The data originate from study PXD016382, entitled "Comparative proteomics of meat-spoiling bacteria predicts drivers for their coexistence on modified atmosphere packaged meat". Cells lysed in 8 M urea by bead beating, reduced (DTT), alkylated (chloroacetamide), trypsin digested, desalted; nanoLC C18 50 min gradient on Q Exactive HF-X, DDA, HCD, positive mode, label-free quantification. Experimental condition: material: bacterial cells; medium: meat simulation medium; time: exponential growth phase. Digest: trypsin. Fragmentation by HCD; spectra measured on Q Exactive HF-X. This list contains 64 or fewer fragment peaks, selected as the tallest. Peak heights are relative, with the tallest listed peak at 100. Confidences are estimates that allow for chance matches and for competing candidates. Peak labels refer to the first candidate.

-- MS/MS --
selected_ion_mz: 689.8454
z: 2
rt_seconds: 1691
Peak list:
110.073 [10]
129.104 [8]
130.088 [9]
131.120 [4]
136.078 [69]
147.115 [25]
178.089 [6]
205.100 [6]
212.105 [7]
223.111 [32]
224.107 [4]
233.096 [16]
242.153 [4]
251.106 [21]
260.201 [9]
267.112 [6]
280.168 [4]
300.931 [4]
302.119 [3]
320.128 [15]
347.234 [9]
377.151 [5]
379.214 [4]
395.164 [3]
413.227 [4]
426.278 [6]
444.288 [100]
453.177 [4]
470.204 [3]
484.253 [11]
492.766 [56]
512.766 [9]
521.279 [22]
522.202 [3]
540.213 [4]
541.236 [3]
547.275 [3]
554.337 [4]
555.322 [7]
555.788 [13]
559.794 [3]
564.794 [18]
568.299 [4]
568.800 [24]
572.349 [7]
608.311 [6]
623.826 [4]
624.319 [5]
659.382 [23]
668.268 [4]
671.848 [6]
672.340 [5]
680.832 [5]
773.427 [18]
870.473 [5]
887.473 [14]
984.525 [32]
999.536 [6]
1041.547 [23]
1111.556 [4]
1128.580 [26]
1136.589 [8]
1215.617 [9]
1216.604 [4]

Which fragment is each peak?
y1-H2O at 129.104, y1-NH3 at 130.088, immonium Y at 136.078, y1 at 147.115, internal PN at 212.105, a2 at 223.111, b2-H2O at 233.096, b2 at 251.106, y2 at 260.201, b3-H2O at 320.128, y3 at 347.234, b4-H2O at 377.151, b4 at 395.164, y4-H2O at 426.278, y4 at 444.288, y9-NH3(2+) at 484.253, y9(2+) at 492.766, y10-NH3(2+) at 512.766, y10(2+) at 521.279, y5-H2O at 554.337, y5-NH3 at 555.322, y11-H2O(2+) at 555.788, y11(2+) at 564.794, y5 at 572.349, y12(2+) at 608.311, y6 at 659.382, p-H2O(2+) at 680.832, y7 at 773.427, y8 at 887.473, y9 at 984.525, y10 at 1041.547, y11-NH3 at 1111.556, y11 at 1128.580, y12 at 1215.617

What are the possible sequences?
1) YSSGPNNSQPSIK, very strong